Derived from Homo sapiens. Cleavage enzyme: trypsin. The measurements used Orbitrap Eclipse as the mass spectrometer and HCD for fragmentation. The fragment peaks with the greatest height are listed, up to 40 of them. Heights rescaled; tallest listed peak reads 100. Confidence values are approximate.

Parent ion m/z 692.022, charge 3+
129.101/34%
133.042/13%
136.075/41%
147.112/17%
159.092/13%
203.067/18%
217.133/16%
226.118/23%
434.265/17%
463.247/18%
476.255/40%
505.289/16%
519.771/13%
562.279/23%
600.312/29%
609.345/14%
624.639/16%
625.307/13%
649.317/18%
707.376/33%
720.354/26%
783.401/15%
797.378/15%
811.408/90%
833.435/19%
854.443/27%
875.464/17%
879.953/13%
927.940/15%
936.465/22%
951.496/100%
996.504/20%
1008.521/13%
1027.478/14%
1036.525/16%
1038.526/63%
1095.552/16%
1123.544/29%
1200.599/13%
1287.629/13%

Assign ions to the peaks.
147.11 (y1 +K), 434.27 (y4 +SSL), 505.29 (y5 +A), 707.38 (y7 +CV), 854.44 (y8 +F), 951.50 (y9 +P), 476.26 (y9++), 1038.53 (y10 +S), 519.77 (y10++), 879.95 (y16++), 203.07 (b2 +SD), 600.31 (b5 +LQR), 811.41 (b7 +PN), 1036.53 (b9 +PQ), 1123.54 (b10 +S), 562.28 (b10++), 129.10 (y1-H2O), 1008.52 (a9), 1095.55 (a10), 226.12 (int. PQ)

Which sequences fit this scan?
SDLQRPNPQSPFCVASSLK
Match confidence: confident

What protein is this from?
Mucin-13 (MUC13, Q9H3R2), residues 348 to 366.